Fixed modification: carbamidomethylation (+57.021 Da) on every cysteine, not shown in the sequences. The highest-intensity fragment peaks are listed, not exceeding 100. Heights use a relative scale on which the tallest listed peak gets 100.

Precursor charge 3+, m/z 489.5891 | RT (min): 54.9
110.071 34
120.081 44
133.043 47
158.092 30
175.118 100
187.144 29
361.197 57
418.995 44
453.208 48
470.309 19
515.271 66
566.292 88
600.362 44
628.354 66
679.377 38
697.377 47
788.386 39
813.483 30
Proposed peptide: NRPFLCILYDR
Posterior probability: 99%
Mods: only the fixed ones; Calculated monoisotopic mass: 1465.7500 Da; Intensity explained: 70%; Order not shown by the fragments: N1-F4, Y9-D10
Fragment ions:
175.118  y1
566.292  y4
515.271  b4
628.354  b5
453.208  y3
133.043  imm. C(cam)
600.362  a5
120.081  imm. F
788.386  b6
679.377  y5
158.092  y1-NH3

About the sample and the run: The sample derives from Bos taurus. The sample: strain: TBL20 (BL20 infected with Theileria annulata Hissar); material: extracellular vesicles from culture supernatant; treatment: Theileria annulata infection; time: 12 hours conditioning; medium: RPMI with 20% EV-depleted fetal calf serum; extract: ultracentrifugation EV pellet, tryptic digest. enzyme=trypsin. The instrument used was Q Exactive.